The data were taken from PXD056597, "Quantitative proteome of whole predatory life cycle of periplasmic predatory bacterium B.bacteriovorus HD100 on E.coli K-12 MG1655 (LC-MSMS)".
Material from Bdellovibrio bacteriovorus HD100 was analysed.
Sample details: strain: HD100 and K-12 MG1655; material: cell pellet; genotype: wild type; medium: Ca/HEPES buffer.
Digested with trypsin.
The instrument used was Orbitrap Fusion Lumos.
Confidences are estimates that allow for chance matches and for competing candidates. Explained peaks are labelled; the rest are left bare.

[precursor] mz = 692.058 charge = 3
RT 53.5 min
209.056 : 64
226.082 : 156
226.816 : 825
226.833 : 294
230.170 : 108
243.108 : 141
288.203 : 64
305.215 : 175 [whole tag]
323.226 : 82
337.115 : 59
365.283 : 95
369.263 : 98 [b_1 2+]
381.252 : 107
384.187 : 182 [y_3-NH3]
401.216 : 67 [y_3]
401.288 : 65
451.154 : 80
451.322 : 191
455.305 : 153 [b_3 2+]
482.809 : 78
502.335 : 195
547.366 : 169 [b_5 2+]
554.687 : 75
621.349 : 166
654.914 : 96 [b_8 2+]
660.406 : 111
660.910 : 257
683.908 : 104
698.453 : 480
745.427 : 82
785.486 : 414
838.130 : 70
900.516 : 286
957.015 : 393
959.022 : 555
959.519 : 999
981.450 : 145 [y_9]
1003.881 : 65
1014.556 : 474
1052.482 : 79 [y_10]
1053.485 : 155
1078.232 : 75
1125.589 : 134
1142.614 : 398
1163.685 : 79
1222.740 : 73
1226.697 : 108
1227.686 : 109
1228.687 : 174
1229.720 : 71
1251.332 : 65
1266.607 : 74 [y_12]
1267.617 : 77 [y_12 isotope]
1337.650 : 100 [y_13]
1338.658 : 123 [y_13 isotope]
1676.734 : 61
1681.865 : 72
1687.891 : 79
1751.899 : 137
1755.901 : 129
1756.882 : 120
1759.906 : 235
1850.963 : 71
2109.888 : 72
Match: (tmtpro)-K(tmtpro)ATIAGTGMYAPER, fairly high, 90%
Theoretical neutral mass: 2073.1538 Da; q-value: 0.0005; From protein: 3-oxoacyl-(Acyl-carrier-protein) synthase III (fabH, Q6MR21); Protein positions: 7-20; Neutral mass: 2073.152 Da; Order not shown by the fragments: G6-G8, M9-A11, P12-R14